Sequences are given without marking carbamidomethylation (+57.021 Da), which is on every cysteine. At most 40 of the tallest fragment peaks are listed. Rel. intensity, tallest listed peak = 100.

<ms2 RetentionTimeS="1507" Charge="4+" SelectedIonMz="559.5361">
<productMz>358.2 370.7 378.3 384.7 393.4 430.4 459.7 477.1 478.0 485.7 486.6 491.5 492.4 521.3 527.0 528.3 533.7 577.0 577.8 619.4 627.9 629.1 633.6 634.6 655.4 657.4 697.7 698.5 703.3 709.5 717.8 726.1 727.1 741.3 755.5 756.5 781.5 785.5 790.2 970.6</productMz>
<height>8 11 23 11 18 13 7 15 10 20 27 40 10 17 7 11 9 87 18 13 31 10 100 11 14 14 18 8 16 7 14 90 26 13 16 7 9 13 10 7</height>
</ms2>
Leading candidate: KHDYLQGQIGNPEGPDKPNK
Reliability: very high, 99%
Other contenders: none
PTMs: none
Calculated monoisotopic mass: 2234.1080 Da
Precursor error: +3.3 ppm
Intensity explained: 67%
Bond coverage: 10 of 19
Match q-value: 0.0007
Source protein: fructose-bisphosphate aldolase (alc, Q42729)
Stretches of unproven order: H2-L5, G10-N11, P12-E13, G14-D16, P18-K20
Fragment ions:
* 358.2 = y3 +PNK
* 486.6 = y4 +K
* 755.5 = y7 +GPD
* 378.3 = y7^2
* 491.5 = y9^2 +PE
* 577.0 = y11^2 +GN
* 633.6 = y12^2 +I
* 697.7 = y13^2 +Q
* 726.1 = y14^2 +G
* 790.2 = y15^2 +Q
* 527.0 = y15^3
* 703.3 = y19^3
* 657.4 = b5
* 785.5 = b6 +Q
* 393.4 = b6^2
* 970.6 = b8 +GQ
* 627.9 = b11^2 +IGN
* 741.3 = b13^2 +PE
* 756.5 = y7 isotope

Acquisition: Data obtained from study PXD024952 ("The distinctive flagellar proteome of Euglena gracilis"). Sample species: Euglena gracilis. Sample conditions: strain: Z1; medium: Hutner's medium; material: flagellar fraction. Proteins were digested with trypsin. MS/MS on LTQ Orbitrap Velos, fragmentation by CID. Low-resolution MS/MS; allow 0.5 m/z on fragment masses.